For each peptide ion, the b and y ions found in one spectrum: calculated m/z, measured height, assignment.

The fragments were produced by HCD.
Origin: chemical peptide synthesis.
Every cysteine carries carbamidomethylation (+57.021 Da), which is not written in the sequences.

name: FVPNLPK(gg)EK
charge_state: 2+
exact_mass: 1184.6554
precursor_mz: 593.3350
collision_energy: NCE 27
mz_array: [247.144,470.267,519.801,615.346,728.430,842.473,939.526]
intensity_array: [6,100,1,15,5,4,28]
ion: ["b2","y7^2","y8^2","y4","y5","y6","y7"]

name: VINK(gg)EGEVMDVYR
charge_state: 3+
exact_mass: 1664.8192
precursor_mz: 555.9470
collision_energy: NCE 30
mz_array: [175.119,213.160,327.203,338.182,342.163,437.251,552.278,569.341,670.319,683.318,698.383,727.341,755.405,782.387,783.883,884.447,911.429,968.451,983.516,1097.493]
intensity_array: [14,25,3,19,6,41,88,4,20,100,3,29,5,36,6,21,9,40,8,41]
ion: ["y1","b2","b3","y2","y5^2","y3","y4","b4","y10^2","y5","b5","y11^2","b6","y6","y12^2","b7","y7","y8","b8","y9"]

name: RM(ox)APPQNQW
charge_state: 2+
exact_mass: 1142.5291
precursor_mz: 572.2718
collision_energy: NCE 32
mz_array: [205.097,236.620,304.144,349.176,375.181,406.198,470.227,472.234,697.345,769.363,811.388,939.447]
intensity_array: [32,26,15,15,100,20,31,38,93,20,31,22]
ion: ["y1","b4^2","b2","b6^2","b3","b7^2","b8^2","b4","b6","y6","b7","b8"]

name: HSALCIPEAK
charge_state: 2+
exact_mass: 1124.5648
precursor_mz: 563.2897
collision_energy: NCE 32
mz_array: [147.113,218.150,225.098,285.129,296.135,341.671,347.193,390.197,409.219,444.245,557.329,569.250,682.334,717.360,779.387,830.444,901.481,908.429,979.467,988.513]
intensity_array: [22,61,57,3,11,3,6,2,14,100,8,26,43,11,1,11,29,14,4,37]
ion: ["y1","y2","b2","b5^2","b3","b6^2","y3","b7^2","b4","y4","y5","b5","b6","y6","b7","y7","y8","b8","b9","y9"]

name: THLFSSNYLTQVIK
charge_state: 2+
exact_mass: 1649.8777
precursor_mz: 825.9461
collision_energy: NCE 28
mz_array: [147.113,239.114,260.197,352.198,359.265,487.324,499.266,532.264,582.788,586.298,588.372,646.817,673.330,696.351,701.456,775.422,787.373,864.519,950.437,978.562,1063.521,1065.594,1152.626,1164.568,1292.627,1299.694,1391.695,1412.778,1504.779]
intensity_array: [7,100,8,69,6,5,16,3,3,5,8,4,2,5,6,14,3,3,9,6,7,14,32,3,5,55,5,48,3]
ion: ["y1","b2","y2","b3","y3","y4","b4","b9^2","b10^2","b5","y5","b11^2","b6","b12^2","y6","y13^2","b7","y7","b8","y8","b9","y9","y10","b10","b11","y11","b12","y12","b13"]

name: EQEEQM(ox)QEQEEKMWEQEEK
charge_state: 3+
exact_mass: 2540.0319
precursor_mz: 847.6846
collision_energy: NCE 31
mz_array: [147.113,258.108,276.155,405.198,533.257,644.252,662.299,747.332,811.854,875.883,949.401,979.419,1013.430,1068.928,1077.951,1107.514,1133.449,1142.473]
intensity_array: [38,88,40,29,48,7,52,26,24,50,100,38,43,26,33,31,10,45]
ion: ["y1","b2","y2","y3","y4","b5","y5","y11^2","y12^2","y13^2","y14^2","y7","y15^2","b16^2","y16^2","y8","b17^2","y17^2"]

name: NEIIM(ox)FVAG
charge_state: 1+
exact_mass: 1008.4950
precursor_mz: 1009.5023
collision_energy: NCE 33
mz_array: [244.093,357.177,470.261,540.249,617.296,764.365,863.433]
intensity_array: [73,100,30,5,27,14,4]
ion: ["b2","b3","b4","y5","b5","b6","b7"]